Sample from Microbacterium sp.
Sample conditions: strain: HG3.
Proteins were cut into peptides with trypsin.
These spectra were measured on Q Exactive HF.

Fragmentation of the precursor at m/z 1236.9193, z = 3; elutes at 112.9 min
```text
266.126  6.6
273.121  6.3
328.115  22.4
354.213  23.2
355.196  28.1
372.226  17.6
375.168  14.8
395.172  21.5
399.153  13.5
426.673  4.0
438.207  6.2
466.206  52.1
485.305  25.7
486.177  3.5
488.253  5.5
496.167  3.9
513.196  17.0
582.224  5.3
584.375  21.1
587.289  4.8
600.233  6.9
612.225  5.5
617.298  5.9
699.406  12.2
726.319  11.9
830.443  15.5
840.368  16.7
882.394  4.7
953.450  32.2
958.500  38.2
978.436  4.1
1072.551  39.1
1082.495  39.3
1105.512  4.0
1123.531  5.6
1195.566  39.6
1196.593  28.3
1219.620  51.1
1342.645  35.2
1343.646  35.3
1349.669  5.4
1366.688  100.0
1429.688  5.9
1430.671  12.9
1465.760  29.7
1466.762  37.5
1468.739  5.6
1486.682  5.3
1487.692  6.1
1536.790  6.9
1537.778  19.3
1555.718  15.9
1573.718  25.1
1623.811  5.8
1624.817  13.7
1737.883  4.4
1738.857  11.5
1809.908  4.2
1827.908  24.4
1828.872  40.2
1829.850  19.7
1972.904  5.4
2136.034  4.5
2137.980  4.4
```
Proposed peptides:
#1 AGHEAPYNIELFSGSPDDANSAVFFNGAMDVLQPK | firm
Modified residues: none; Formula: C165H242N42O54S; Monoisotopic mass: 3707.7202 Da; Mass error: +4.3 ppm; Cleavages seen: 25 of 34; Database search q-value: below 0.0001; Measured neutral mass: 3707.736 Da
Marked peaks:
```text
266.126  6.6 b3
273.121  6.3 internal ANS
328.115  22.4 internal PDD
354.213  23.2 y3-18
355.196  28.1 y3-17
372.226  17.6 y3
375.168  14.8 internal PYN
395.172  21.5 b4
399.153  13.5 internal PDDA
426.673  4.0 n/a
438.207  6.2 a5
466.206  52.1 b5
485.305  25.7 y4
486.177  3.5 n/a
488.253  5.5 internal PYNI
496.167  3.9 n/a
513.196  17.0 internal PDDAN
582.224  5.3 n/a
584.375  21.1 y5
587.289  4.8 n/a
600.233  6.9 n/a
612.225  5.5 n/a
617.298  5.9 internal PYNIE
699.406  12.2 y6
726.319  11.9 b7
830.443  15.5 y7
840.368  16.7 b8
882.394  4.7 n/a
953.450  32.2 b9
958.500  38.2 y9
978.436  4.1 n/a
1072.551  39.1 y10
1082.495  39.3 b10
1105.512  4.0 n/a
1123.531  5.6 n/a
1195.566  39.6 b11
1196.593  28.3 n/a
1219.620  51.1 y11
1342.645  35.2 b12
1343.646  35.3 b12 isotope
1349.669  5.4 y12-17
1366.688  100.0 y12
1429.688  5.9 b13
1430.671  12.9 n/a
1465.760  29.7 y13
1466.762  37.5 y13 isotope
1468.739  5.6 n/a
1486.682  5.3 b14
1487.692  6.1 b14 isotope
1536.790  6.9 y14
1537.778  19.3 n/a
1555.718  15.9 b15-18
1573.718  25.1 b15
1623.811  5.8 y15
1624.817  13.7 n/a
1737.883  4.4 y16
1738.857  11.5 n/a
1809.908  4.2 n/a
1827.908  24.4 n/a
1828.872  40.2 n/a
1829.850  19.7 n/a
1972.904  5.4 n/a
2136.034  4.5 y20
2137.980  4.4 n/a
```